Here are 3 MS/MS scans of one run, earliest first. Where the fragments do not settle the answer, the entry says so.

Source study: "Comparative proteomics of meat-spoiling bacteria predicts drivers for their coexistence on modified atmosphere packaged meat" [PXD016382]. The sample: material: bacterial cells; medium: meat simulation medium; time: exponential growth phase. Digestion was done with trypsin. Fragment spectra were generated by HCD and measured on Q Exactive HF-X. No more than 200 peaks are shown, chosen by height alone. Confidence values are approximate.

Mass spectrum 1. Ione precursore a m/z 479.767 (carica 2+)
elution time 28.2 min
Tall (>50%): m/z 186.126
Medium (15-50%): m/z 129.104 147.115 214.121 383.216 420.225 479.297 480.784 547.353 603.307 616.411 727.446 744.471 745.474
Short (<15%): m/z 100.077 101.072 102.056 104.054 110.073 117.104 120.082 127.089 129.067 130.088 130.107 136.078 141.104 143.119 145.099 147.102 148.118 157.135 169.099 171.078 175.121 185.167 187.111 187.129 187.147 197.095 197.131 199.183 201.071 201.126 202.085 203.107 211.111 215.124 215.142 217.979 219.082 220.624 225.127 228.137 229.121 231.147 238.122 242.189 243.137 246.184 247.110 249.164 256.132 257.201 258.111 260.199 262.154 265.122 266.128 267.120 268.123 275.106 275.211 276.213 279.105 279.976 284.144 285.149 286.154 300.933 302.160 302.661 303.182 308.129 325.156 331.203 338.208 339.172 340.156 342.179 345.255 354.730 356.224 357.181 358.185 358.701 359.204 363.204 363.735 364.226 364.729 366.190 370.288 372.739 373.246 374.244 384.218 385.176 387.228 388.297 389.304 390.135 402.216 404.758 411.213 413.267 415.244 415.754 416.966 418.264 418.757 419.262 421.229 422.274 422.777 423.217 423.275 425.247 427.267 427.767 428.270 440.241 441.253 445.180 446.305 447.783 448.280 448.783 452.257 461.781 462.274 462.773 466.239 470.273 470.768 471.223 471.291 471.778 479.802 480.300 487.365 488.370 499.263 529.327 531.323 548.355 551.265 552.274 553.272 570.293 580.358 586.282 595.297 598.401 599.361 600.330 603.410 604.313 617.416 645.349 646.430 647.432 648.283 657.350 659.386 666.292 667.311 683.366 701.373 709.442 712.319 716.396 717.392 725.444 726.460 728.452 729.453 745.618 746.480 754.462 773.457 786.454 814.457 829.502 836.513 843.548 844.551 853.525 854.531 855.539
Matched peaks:
y1 +R 175.121
y2 +Q 303.182
y3 +H 440.241
y4 +Y 603.307
y4^2 302.160
y5 +I 716.396
y5^2 358.701
y6^2 +L 415.244
b2 +EL 243.137
b3 +I 356.224
y3-17 423.217
y4-17 586.282
b2-18 225.127
b3-18 338.208
a1 102.056
a2 215.142
imm. Q 101.072
imm. H 110.073
imm. Y 136.078
y4^2 isotope 302.661
y5^2 isotope 359.204
y4 isotope 604.313
y5 isotope 717.392
Likeliest peptide: ELIYHQR
Confidence: 0.90
Precursor neutral mass: 957.519 Da
Probable second peptide in the scan: NVQEVLKK, charge 2, m/z 479.30; its peaks: y1 147.115, b2 214.121, y2 275.211, y3 388.297, b4 471.223, y4 487.365, b5 570.293, y5 616.411, y6 744.471

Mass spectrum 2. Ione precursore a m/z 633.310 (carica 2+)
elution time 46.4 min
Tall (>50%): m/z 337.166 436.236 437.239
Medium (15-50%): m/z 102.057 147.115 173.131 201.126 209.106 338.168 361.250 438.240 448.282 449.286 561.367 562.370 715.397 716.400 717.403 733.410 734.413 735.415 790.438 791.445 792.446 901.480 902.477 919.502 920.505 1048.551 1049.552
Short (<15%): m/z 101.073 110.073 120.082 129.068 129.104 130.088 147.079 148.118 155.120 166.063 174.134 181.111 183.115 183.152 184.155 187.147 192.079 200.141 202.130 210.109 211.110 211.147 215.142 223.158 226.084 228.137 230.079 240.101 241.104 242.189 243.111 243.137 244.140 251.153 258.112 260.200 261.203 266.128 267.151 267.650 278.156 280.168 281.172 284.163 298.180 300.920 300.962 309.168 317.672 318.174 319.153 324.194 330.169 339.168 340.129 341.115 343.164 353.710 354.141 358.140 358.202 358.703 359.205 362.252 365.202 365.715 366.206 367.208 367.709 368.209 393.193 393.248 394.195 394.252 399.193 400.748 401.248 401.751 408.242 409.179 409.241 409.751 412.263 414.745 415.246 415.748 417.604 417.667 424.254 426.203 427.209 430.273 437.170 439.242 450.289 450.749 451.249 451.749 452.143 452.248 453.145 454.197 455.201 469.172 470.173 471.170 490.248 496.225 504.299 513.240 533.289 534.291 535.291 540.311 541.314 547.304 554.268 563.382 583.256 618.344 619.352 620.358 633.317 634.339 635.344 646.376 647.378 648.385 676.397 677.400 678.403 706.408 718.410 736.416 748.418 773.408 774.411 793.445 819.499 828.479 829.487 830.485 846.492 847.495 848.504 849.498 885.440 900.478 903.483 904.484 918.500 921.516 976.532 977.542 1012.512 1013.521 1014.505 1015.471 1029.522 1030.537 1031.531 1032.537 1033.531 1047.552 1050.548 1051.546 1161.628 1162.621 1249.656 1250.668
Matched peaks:
y1 +K 147.115
y2 +M 278.156
y4 +FE 554.268
y8 1015.471
b2 +HI 251.153
b4 +FD 513.240
y1-17 130.088
a2 223.158
imm. H 110.073
imm. F 120.082
y1 isotope 148.118
Likeliest peptide: HIFDQAFEMK
Confidence: 0.60
Precursor neutral mass: 1264.605 Da

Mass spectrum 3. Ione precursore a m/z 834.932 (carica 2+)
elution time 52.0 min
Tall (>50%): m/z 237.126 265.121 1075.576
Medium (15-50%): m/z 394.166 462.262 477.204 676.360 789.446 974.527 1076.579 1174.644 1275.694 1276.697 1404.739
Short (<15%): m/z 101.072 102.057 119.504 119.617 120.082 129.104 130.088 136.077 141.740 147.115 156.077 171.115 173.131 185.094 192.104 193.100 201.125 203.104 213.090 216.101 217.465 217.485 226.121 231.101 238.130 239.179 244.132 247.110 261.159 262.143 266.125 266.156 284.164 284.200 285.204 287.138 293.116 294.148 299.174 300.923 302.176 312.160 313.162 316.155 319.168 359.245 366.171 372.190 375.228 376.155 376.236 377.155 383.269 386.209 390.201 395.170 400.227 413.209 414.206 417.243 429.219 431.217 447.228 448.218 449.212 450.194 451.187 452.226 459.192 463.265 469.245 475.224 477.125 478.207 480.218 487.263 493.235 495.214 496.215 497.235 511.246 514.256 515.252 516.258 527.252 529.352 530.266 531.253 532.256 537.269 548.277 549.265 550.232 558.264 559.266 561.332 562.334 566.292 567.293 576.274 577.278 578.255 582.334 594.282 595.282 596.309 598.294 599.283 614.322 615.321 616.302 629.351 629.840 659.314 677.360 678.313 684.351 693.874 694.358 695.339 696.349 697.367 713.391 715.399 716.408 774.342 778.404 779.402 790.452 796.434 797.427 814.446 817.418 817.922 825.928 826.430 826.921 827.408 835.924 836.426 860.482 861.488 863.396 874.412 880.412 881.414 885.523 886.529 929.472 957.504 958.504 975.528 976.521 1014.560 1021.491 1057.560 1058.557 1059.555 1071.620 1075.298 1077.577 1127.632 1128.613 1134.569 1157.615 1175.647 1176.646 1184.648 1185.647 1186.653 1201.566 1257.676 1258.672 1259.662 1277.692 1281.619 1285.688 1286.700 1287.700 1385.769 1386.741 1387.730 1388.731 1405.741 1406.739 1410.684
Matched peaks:
y1 +K 147.115
y2 +D 262.143
y3 +L 375.228
y4 +S 462.262
y5 +V 561.332
y6 +D 676.360
y7 +L 789.446
y8 +A 860.482
y9 +N 974.527
y10 +T 1075.576
y11 +V 1174.644
y12 +T 1275.694
y13 +E 1404.739
b2 +TY 265.121
b3 +E 394.166
b4 +T 495.214
b5 +V 594.282
b6 +T 695.339
b8 +NA 880.412
y1-18 129.104
y1-17 130.088
y2-18 244.132
y9-17 957.504
y10-18 1057.560
y10-17 1058.557
y11-17 1157.615
y12-18 1257.676
y12-17 1258.672
y12-18^2 629.351
y12-17^2 629.840
y13-18^2 693.874
y13-17^2 694.358
b2-18 247.110
b3-18 376.155
b4-18 477.204
b5-18 576.274
b8-17 863.396
a2 237.126
a3 366.171
a5 566.292
p-18^2 825.928
int(TV-28) 173.131
int(TV) 201.125
int(ET-28) 203.104
int(ET-18) 213.090
int(TN) 216.101
int(ET) 231.101
int(TVT-18) 284.164
int(TNA) 287.138
int(YE) 293.116
int(NAL) 299.174
int(TVT) 302.176
int(SLD) 316.155
int(VTNA) 386.209
int(NALD) 414.206
int(ETVT) 431.217
int(YETV) 493.235
imm. E 102.057
imm. Y 136.077
a2 isotope 238.130
b2 isotope 266.125
b3-18 isotope 377.155
b3 isotope 395.170
y4 isotope 463.265
b4-18 isotope 478.207
b4 isotope 496.215
y5 isotope 562.334
a5 isotope 567.293
b5-18 isotope 577.278
b5 isotope 595.282
y6 isotope 677.360
b6 isotope 696.349
y7 isotope 790.452
p-18^2 isotope 826.430
y8 isotope 861.488
b8 isotope 881.414
y9-17 isotope 958.504
y9 isotope 975.528
y10-17 isotope 1059.555
y10 isotope 1076.579
y10 2nd isotope 1077.577
y11 isotope 1175.647
y11 2nd isotope 1176.646
y12 isotope 1276.697
y12 2nd isotope 1277.692
y13 isotope 1405.741
y13 2nd isotope 1406.739
Likeliest peptide: TYETVTNALDVSLDK
Confidence: 0.99
Precursor neutral mass: 1667.849 Da
Probable second peptide in the scan: VAIVTGGGQGIGEGIALR, charge 2, m/z 834.49; its peaks: b2 171.115, b3 284.200, y3 359.245, b4 383.269, y5 529.352, y9 885.523, y12 1127.632, y13 1184.648